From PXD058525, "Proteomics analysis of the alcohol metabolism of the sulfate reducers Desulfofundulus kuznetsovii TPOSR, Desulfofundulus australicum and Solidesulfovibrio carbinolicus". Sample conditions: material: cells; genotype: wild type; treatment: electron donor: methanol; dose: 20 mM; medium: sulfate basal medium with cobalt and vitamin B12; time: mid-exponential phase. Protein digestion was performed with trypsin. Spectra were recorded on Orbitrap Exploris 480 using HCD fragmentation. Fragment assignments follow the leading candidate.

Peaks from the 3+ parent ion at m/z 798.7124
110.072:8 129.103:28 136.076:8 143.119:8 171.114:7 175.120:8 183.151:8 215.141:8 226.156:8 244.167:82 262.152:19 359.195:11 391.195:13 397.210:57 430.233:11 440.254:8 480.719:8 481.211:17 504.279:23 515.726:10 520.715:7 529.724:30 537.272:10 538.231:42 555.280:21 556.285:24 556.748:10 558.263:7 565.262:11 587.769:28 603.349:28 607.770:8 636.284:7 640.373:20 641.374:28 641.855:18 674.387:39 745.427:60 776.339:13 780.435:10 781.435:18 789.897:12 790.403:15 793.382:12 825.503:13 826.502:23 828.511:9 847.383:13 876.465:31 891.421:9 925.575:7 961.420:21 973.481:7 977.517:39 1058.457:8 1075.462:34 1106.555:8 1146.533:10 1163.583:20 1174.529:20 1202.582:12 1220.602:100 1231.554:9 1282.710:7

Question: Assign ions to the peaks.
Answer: 1220.602 [y12], 745.427 [y7], 538.231 [b9^2], 674.387 [y6], 977.517 [y9], 1075.462 [b9], 876.465 [y8], 529.724 [b9-NH3^2], 587.769 [b10^2], 603.349 [y5], 504.279 [y4], 961.420 [b8], 1163.583 [y11], 1174.529 [b10], 262.152 [y2], 481.211 [b8^2], 847.383 [b7], 391.195 [y3], 776.339 [b6], 1202.582 [y12-H2O], 1146.533 [a10], 1231.554 [b11], 175.120 [y1], 607.770 [b11-NH3^2], 1106.555 [y10], 143.119 [int. AV-CO], 558.263 [b5], 171.114 [int. AV], 636.284 [b12-NH3^2]

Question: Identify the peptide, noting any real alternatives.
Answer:
1. TGRNEW[Dioxidation]ANNVGGETMAAVIESR - probable, 90%

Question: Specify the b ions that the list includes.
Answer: b5, b6, b7, b8, b9, b10 and b11.

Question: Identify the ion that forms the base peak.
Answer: Peak m/z 1220.602 -> y12: the last 12 residues (GGETMAAVIESR), charge 1+.